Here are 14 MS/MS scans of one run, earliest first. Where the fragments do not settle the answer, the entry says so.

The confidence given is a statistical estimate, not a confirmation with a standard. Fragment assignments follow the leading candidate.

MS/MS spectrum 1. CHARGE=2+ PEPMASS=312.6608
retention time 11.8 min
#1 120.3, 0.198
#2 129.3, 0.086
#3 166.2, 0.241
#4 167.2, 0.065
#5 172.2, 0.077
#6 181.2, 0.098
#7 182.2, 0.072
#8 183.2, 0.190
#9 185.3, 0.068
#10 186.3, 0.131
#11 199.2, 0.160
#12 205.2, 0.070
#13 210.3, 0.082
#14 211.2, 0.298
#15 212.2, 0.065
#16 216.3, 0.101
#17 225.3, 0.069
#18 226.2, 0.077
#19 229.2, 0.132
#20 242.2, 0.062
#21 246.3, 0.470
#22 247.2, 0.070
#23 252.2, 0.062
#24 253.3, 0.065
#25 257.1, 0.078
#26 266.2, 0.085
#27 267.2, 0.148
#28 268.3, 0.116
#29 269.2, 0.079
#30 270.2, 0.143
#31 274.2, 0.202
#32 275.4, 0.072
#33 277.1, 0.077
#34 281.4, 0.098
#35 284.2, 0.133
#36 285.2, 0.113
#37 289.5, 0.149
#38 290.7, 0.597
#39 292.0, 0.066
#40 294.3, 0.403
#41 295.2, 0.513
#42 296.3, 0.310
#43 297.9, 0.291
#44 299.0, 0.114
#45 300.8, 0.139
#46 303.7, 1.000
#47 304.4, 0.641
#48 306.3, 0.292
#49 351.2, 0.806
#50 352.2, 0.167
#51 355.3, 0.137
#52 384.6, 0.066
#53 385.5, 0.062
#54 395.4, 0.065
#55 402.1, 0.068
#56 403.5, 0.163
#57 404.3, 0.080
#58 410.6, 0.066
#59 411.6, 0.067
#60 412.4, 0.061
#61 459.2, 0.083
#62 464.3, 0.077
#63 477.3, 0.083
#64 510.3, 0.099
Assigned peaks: -
Candidate peptides: none found
Neutral mass: 623.307 Da

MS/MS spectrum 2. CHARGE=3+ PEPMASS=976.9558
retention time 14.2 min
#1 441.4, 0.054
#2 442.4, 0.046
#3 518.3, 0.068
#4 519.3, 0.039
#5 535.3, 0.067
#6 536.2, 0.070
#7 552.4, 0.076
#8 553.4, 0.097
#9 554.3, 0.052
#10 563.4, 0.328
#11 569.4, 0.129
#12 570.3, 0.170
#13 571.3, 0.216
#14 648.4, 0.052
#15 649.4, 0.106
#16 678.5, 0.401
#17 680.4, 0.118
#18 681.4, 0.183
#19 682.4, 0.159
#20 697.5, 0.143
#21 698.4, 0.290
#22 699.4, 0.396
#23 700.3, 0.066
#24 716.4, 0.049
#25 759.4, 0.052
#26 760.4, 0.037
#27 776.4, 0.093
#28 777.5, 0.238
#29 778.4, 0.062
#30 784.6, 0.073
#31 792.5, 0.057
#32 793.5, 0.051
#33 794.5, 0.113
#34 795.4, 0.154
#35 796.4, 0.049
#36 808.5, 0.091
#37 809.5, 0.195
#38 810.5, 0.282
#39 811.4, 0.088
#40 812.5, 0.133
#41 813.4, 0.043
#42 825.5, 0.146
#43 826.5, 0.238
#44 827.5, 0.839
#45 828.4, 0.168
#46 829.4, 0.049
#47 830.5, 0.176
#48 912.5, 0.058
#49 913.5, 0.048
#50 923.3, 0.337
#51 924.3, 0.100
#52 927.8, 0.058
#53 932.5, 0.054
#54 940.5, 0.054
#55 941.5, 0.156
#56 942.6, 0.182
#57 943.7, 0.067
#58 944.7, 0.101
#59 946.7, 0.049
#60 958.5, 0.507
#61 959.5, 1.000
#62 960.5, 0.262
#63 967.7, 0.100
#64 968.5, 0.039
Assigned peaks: -
Candidate peptides: no confident match
Neutral mass: 2927.846 Da

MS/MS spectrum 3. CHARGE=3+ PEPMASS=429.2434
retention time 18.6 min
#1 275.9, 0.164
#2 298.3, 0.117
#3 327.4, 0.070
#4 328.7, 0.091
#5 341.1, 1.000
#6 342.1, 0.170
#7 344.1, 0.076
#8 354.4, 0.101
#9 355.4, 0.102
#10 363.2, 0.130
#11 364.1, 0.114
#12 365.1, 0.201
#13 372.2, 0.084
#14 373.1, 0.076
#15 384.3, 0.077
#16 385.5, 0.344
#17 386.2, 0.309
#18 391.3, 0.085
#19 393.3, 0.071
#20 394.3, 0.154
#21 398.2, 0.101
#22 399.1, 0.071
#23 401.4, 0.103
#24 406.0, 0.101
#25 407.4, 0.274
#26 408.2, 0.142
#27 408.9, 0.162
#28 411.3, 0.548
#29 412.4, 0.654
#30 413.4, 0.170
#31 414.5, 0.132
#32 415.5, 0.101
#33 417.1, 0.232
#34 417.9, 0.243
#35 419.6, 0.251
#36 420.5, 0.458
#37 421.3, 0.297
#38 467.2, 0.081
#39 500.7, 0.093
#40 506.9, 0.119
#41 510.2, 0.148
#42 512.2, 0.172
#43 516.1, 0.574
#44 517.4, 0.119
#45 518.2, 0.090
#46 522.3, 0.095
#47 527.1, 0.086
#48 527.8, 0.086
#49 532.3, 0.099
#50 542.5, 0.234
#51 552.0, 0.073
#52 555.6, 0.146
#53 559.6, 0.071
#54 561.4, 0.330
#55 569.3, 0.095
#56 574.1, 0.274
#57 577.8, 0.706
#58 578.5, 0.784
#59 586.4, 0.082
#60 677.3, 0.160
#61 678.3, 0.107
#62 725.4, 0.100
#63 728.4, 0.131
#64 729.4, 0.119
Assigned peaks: -
Candidate peptides: unidentified
Neutral mass: 1284.708 Da

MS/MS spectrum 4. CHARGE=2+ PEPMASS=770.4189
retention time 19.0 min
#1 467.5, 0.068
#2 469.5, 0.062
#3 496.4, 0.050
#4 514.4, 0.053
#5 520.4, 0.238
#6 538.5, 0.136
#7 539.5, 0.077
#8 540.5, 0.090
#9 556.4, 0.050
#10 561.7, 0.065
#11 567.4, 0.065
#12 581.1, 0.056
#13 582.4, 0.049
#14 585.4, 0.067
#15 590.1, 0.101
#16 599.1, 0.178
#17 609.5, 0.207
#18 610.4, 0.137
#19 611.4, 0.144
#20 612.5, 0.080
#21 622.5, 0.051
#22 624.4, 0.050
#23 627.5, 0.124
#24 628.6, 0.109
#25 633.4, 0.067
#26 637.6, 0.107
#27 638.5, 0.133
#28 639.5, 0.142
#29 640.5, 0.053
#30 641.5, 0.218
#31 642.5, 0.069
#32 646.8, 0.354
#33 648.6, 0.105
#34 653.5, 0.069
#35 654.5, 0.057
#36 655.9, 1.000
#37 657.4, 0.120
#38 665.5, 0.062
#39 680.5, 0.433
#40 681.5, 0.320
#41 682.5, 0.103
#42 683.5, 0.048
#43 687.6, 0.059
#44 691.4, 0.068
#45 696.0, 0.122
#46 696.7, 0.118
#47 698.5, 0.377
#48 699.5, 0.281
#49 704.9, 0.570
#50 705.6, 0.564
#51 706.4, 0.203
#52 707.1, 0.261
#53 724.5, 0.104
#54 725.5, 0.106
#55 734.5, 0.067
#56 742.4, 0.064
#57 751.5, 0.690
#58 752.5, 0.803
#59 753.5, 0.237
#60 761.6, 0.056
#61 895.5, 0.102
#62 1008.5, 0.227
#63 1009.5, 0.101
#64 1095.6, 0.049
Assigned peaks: 704.9 b13++; 1008.5 b9; 627.5 y6-H2O; 895.5 b8; 1009.5 b9 iso1; 761.6 prec-H2O++; 514.4 y5-H2O; 624.4 a5; 1095.6 b10
Candidate peptides: {"KHEKEDGAISTIVL": "high"}
Protein: T-complex protein 1 subunit theta (CCT8, P50990); Residues: 364-377; Neutral mass: 1538.823 Da

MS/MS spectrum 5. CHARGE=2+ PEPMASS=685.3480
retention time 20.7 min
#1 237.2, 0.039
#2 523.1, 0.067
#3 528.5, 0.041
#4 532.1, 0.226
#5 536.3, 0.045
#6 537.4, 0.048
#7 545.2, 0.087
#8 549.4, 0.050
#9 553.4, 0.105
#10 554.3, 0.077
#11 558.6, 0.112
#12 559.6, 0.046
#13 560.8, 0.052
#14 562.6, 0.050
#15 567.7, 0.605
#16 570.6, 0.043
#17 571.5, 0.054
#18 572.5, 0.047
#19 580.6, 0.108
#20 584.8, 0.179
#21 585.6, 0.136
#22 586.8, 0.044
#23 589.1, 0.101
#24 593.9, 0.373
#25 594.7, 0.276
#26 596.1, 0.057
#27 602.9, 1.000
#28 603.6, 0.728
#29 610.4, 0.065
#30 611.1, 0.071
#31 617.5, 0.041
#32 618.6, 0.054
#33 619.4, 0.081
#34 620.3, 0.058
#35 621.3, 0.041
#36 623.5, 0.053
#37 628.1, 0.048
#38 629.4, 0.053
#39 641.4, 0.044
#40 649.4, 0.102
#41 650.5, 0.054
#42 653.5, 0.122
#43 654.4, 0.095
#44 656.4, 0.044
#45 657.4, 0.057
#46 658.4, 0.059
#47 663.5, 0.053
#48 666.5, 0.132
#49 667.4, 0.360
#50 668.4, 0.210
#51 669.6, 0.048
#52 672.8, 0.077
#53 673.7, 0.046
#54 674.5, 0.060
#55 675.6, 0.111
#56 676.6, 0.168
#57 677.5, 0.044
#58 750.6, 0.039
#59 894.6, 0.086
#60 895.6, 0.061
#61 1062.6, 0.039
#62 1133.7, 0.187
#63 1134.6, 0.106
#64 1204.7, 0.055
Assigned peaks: -
Candidate peptides: no confident match
Neutral mass: 1368.681 Da

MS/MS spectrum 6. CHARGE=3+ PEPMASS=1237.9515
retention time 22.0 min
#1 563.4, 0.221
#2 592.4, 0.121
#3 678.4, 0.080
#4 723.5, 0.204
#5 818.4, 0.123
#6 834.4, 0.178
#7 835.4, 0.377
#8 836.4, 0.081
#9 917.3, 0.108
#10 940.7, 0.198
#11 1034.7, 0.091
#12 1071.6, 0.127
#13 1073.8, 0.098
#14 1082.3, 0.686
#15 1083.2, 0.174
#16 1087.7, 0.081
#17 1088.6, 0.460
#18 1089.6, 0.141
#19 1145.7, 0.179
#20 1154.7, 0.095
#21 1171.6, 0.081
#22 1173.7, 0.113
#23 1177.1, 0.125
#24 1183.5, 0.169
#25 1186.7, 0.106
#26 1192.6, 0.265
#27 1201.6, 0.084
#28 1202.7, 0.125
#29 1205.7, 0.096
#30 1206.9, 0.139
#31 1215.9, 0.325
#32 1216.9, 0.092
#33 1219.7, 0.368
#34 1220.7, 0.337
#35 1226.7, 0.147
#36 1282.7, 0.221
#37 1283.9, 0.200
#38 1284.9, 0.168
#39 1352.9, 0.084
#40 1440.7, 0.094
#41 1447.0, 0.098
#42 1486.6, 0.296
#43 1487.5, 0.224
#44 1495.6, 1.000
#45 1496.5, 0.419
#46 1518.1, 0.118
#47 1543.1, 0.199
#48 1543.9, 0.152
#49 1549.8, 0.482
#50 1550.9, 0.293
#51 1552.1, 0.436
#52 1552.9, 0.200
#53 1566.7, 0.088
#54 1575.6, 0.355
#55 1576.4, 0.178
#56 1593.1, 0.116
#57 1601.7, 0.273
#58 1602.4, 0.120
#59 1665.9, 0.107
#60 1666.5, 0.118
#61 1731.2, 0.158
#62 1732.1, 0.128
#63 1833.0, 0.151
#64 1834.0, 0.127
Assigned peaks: 1495.6 y26++; 1082.3 b19++; 1549.8 y13; 1552.1 y27++; 1575.6 b28++; 1215.9 y21++; 1550.9 y13 iso1; 1601.7 y28++; 1192.6 y31+++; 563.4 y4; 1282.7 b11; 723.5 b6; 1283.9 b11 iso1; 940.7 b16++; 1145.7 b10; 1731.2 y30++; 1833.0 y16; 1834.0 y16 iso1; 592.4 b5-H2O; 1518.1 b27++; 917.3 y16++; 1447.0 y25++; 1205.7 y10; 1352.9 y23++; 678.4 y5
Candidate peptides: {"HNMKVLPGMHHPIQMKPADSEKNNAVEDRKLF": "high"}
Protein: CUGBP Elav-like family member 1 (CELF1, Q92879); Residues: 80-111; Neutral mass: 3710.833 Da

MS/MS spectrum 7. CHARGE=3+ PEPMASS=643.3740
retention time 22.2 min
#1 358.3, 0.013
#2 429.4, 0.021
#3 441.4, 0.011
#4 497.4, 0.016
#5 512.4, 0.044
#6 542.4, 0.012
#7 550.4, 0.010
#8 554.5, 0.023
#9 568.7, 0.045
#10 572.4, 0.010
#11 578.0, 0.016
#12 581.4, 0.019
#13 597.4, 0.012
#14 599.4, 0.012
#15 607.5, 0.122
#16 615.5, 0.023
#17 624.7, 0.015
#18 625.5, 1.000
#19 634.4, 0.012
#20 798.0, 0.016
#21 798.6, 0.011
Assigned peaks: -
Candidate peptides: no confident match
Neutral mass: 1927.100 Da

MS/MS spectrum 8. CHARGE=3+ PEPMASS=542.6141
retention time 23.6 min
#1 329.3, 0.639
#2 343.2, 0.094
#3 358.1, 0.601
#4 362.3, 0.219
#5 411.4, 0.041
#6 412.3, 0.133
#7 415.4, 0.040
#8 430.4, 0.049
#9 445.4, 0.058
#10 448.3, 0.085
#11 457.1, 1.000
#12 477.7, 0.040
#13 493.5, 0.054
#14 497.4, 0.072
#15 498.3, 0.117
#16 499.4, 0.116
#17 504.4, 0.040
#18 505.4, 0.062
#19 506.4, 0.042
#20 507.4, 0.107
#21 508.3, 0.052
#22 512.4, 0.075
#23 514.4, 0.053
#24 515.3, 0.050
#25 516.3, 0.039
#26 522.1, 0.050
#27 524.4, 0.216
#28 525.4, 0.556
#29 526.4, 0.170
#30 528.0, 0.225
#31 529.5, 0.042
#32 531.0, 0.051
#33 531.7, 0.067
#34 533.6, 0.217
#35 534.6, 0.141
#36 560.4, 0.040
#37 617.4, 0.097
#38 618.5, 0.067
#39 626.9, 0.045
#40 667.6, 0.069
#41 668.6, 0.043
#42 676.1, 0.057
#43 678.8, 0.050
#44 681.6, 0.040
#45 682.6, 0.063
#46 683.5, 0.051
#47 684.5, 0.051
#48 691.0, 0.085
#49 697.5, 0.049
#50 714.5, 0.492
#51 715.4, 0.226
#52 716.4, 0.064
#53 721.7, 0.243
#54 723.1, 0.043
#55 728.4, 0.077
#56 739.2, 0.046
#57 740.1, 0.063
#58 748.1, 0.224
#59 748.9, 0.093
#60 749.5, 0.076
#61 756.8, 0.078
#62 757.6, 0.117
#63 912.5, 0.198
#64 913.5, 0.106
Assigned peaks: 457.1 b8++; 358.1 y6++; 714.5 y6; 721.7 y12++; 715.4 y6 iso1; 748.1 b13++ or y13-H2O++; 912.5 b8; 913.5 b8 iso1; 617.4 y5; 691.0 b12++; 626.9 b11++; 560.4 y4; 415.4 y7++
Candidate peptides: {"IADRLNNDPGWKNL": "very high"}
Protein: 5'-3' exoribonuclease 2 (XRN2, Q9H0D6); Residues: 178-191; Neutral mass: 1624.820 Da

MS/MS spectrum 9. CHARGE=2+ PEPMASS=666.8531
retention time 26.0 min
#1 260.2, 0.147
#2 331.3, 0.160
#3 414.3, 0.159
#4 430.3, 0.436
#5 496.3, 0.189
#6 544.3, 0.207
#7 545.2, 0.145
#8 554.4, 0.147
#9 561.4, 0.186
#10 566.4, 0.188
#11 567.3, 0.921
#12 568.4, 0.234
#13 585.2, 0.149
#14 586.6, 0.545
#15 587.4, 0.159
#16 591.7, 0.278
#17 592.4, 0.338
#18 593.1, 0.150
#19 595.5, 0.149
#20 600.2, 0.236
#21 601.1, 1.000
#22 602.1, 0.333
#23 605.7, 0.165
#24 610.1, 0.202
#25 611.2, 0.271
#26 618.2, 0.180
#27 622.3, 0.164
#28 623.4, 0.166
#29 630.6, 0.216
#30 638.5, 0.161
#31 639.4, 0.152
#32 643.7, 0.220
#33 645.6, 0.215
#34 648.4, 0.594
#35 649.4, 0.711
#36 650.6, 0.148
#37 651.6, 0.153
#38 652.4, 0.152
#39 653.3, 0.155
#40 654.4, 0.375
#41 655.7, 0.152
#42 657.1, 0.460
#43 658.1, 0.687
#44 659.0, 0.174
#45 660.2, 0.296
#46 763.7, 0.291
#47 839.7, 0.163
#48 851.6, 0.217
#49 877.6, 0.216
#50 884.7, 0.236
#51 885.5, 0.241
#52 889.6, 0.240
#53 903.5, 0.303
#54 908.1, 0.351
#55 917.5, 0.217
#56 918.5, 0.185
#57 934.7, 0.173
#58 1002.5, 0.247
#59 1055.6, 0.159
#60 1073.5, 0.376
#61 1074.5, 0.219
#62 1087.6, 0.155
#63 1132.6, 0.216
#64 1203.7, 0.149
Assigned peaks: 658.1 prec-H2O++; 430.3 y4; 1073.5 b12; 903.5 b10; 1002.5 b11; 889.6 y9; 1074.5 b12 iso1; 1132.6 y12; 623.4 y13++; 331.3 y3; 1055.6 b12-H2O; 260.2 y2
Candidate peptides: {"SLDGADSTGVVAKL": "high"}
Protein: Transcription intermediary factor 1-beta (TRIM28, Q13263); Residues: 683-696; Neutral mass: 1331.692 Da

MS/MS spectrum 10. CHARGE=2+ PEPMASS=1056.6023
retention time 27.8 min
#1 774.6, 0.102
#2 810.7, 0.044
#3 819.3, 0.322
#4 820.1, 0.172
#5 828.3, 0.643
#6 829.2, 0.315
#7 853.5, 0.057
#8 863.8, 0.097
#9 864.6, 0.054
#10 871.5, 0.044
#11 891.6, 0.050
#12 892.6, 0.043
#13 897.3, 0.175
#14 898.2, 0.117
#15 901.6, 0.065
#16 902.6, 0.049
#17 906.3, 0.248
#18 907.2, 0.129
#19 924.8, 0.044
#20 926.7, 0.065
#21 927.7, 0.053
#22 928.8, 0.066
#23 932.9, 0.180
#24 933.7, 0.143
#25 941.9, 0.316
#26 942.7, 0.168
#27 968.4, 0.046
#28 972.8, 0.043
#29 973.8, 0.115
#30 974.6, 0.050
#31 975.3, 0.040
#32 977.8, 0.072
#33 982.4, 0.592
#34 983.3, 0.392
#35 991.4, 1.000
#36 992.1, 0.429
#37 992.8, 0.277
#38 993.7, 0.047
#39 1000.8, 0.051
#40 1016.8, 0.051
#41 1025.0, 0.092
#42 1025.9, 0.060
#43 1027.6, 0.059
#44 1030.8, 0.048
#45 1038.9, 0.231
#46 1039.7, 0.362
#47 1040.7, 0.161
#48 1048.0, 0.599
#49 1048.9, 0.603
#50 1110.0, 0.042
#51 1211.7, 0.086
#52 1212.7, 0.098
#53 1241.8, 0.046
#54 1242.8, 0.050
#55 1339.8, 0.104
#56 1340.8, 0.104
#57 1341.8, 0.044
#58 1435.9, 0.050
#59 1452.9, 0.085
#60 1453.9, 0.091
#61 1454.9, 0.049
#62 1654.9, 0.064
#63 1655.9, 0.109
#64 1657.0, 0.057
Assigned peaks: 828.3 b14++; 1048.0 prec-H2O++; 992.1 y18++; 941.9 b17++; 1339.8 b11; 1340.8 b11 iso1; 863.8 y16++; 1453.9 b12 iso1; 1211.7 b10; 1452.9 b12; 901.6 y9; 1654.9 b14; 1027.6 b8; 853.5 b7-H2O; 1435.9 b12-NH3; 1241.8 y12; 871.5 b7
Candidate peptides: {"EKEKLNERLAKLSDGVAVL": "very high"}
Protein: 60 kDa heat shock protein, mitochondrial (HSPD1, P10809); Residues: 386-404; Neutral mass: 2111.190 Da

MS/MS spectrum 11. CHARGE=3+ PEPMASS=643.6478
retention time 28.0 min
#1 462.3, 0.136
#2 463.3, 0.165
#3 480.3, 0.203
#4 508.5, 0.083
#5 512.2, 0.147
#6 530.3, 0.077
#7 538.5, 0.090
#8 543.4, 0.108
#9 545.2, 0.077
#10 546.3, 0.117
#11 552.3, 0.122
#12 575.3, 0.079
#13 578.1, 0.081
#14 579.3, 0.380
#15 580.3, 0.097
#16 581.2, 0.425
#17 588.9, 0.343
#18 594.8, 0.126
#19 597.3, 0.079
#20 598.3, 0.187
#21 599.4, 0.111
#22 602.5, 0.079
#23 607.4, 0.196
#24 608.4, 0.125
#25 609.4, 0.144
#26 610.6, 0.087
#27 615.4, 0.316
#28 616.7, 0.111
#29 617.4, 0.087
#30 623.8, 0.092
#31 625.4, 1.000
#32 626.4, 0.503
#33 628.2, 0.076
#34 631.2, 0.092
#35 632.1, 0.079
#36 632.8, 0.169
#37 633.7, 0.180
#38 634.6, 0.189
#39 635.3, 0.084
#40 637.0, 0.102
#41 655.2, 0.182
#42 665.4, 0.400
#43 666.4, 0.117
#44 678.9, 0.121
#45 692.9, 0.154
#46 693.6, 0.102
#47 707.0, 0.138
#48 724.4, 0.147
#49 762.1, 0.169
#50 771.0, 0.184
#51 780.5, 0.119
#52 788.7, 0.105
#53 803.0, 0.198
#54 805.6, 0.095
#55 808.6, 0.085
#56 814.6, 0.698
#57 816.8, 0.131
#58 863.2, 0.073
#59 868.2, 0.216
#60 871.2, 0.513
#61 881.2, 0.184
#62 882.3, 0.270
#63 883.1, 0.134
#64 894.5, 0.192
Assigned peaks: -
Candidate peptides: no reliable match
Neutral mass: 1927.922 Da

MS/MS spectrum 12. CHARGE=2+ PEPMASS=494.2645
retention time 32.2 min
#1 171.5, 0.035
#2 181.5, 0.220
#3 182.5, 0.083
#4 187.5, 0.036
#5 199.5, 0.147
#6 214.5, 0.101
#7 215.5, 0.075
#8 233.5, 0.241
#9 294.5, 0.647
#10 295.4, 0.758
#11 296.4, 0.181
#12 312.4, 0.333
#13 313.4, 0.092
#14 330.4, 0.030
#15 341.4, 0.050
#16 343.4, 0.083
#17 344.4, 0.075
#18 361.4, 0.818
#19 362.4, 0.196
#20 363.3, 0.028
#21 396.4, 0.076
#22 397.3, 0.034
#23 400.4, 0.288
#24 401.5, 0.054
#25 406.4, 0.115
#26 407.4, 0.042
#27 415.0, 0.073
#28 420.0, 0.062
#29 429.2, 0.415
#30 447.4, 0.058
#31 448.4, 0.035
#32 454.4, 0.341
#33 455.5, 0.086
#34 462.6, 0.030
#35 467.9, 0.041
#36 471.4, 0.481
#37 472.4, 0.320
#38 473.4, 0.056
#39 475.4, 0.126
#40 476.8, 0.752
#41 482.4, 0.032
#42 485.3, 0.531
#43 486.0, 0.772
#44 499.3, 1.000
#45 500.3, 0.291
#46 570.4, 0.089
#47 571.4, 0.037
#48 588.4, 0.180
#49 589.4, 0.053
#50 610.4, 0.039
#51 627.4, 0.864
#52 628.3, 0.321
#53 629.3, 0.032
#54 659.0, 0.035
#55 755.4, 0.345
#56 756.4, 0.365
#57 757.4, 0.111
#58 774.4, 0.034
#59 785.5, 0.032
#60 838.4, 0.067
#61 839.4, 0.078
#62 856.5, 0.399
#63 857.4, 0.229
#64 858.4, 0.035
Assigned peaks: 499.3 b4; 627.4 b5; 361.4 y3; 485.3 prec-H2O++; 856.5 b7; 755.4 b6; 628.3 b5 iso1; 500.3 b4 iso1; 400.4 b3; 857.4 b7 iso1; 362.4 y3 iso1; 588.4 y5; 570.4 y5-H2O; 839.4 b7-NH3; 838.4 b7-H2O; 401.5 b3 iso1; 589.4 y5 iso1; 610.4 b5-NH3; 774.4 y6
Candidate peptides: {"VNWVQQTL": "high"}
Protein: Chymotrypsinogen A (P00766); Residues: 235-242; Neutral mass: 986.514 Da

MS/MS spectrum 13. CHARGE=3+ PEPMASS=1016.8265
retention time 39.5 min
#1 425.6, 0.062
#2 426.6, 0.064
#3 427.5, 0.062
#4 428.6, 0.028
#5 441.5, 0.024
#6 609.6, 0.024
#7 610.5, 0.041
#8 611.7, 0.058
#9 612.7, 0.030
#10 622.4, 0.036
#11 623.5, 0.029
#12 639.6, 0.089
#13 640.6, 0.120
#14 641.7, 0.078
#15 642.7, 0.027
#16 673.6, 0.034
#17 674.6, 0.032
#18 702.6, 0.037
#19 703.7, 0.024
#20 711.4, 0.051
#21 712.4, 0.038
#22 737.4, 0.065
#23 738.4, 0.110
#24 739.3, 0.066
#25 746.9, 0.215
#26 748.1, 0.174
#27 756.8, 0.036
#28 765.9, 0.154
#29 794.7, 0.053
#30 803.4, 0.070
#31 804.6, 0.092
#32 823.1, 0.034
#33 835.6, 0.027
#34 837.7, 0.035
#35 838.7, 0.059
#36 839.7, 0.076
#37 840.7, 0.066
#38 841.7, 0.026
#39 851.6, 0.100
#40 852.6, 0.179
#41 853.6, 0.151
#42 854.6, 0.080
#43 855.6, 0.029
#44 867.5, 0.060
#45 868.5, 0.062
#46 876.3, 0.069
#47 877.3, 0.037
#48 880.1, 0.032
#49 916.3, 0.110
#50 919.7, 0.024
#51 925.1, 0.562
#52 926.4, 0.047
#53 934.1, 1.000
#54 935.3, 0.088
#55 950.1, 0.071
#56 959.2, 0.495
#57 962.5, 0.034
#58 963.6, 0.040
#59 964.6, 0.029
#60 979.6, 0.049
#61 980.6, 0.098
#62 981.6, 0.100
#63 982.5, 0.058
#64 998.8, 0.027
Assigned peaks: -
Candidate peptides: unidentified
Neutral mass: 3047.458 Da

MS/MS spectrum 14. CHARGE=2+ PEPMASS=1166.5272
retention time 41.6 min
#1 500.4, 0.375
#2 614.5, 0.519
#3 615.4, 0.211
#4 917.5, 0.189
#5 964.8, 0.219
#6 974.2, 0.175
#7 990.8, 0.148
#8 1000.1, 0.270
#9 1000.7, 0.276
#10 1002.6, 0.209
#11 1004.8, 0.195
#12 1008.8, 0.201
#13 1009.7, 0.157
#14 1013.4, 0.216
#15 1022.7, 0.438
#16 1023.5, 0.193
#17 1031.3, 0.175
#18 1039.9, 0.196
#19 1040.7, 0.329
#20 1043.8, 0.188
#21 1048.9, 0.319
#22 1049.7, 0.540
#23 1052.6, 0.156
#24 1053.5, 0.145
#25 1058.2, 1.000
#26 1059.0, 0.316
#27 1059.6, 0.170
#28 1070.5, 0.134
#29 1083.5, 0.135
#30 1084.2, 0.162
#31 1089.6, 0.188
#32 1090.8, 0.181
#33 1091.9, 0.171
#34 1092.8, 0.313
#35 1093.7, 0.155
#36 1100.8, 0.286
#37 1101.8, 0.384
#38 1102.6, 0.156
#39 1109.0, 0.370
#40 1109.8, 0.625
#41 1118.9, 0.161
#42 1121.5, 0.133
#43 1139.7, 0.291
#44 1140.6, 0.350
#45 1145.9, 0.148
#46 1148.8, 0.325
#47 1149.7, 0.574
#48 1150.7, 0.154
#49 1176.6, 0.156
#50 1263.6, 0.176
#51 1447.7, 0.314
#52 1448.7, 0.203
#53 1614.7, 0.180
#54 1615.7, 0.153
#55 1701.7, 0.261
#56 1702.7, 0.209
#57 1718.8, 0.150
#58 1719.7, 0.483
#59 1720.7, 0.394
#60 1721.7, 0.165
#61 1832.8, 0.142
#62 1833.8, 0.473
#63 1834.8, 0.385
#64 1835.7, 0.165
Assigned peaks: 614.5 y6; 1833.8 y20-H3PO4; 1834.8 y20-H3PO4 iso1; 500.4 y5; 1701.7 b18-NH3; 615.4 y6 iso1; 1702.7 b18-NH3 iso1; 1059.6 b12-H3PO4; 1052.6 b11-H2O; 1718.8 b18; 1832.8 b19; 1070.5 b11 or y11-H2O
Candidate peptides: {"SVLTSSGSS(ph)PSSSSSNSVNPIASL": "very low", "SVLTSSGSSPSS(ph)SSSNSVNPIASL": "very low", "SVLTSSGSSPSSS(ph)SSNSVNPIASL": "very low", "SVLTSSGSSPSSSS(ph)SNSVNPIASL": "very low"}
Neutral mass: 2331.040 Da

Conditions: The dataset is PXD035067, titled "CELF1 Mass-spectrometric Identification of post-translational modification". The sample was prepared from Homo sapiens. The study asks how phosphorylation controls the stability of the RNA-binding protein CELF1 during epithelial-to-mesenchymal transition of breast epithelial cells. GFP-tagged CELF1 was expressed in MCF-10A cells treated with TGF-beta and the proteasome inhibitor MG-132, pulled down with GFP-trap, gel-purified and digested separately with trypsin or chymotrypsin to map post-translational modification sites. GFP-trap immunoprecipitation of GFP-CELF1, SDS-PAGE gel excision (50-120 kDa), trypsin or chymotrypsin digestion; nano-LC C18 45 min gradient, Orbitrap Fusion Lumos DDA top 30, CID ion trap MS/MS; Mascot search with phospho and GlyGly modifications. Recorded for this sample: strain: MCF-10A; material: cells, GFP-CELF1 immunoprecipitate gel band; genotype: overexpression of GFP-tagged wild-type CELF1; extract: chymotrypsin digest. Cleaved with chymotrypsin. The instrument in this experiment was Orbitrap Fusion Lumos; ions were fragmented by CID. Expect fragment mass errors of up to 0.5 m/z.